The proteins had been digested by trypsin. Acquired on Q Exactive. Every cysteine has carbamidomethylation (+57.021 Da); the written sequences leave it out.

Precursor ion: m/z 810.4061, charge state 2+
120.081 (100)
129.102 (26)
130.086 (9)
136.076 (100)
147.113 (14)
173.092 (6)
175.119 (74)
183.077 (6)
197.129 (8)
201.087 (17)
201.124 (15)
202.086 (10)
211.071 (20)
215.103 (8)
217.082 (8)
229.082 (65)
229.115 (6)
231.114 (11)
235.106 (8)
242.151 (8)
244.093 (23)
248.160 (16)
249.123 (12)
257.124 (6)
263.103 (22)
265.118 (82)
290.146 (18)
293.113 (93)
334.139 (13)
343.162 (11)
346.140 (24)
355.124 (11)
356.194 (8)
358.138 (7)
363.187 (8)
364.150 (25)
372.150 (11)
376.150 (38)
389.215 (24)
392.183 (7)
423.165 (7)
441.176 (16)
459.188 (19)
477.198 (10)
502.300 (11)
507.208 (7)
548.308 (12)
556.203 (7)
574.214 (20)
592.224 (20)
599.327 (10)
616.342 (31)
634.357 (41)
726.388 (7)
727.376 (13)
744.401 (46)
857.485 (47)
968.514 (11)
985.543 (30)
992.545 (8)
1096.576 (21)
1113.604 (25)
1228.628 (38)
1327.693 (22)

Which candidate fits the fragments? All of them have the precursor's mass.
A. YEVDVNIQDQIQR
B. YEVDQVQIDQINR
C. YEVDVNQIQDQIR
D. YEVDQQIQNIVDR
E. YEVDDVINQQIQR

It's D: YEVDQQIQNIVDR. Matches (b and y ions) = 7 for A, 8 for B, 7 for C, 14 for D and 7 for E.

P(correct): 0.99
Peak labels: Y immonium at 136.076 | y(1) at 175.119 | int(VD) at 215.103 | int(QI) at 242.151 | int(DQ) at 244.093 | int(QQ) at 257.124 | a(2) at 265.118 | y(2) at 290.146 | b(2) at 293.113 | int(VDQ) at 343.162 | int(IQN) at 356.194 | int(DQQ) at 372.150 | y(3) at 389.215 | b(3) at 392.183 | y(4) at 502.300 | b(4) at 507.208 | y(5) at 616.342 | y(6)-H2O at 726.388 | y(6)-NH3 at 727.376 | y(6) at 744.401 | y(7) at 857.485 | y(8)-NH3 at 968.514 | y(8) at 985.543 | y(9)-NH3 at 1096.576 | y(9) at 1113.604 | y(10) at 1228.628 | y(11) at 1327.693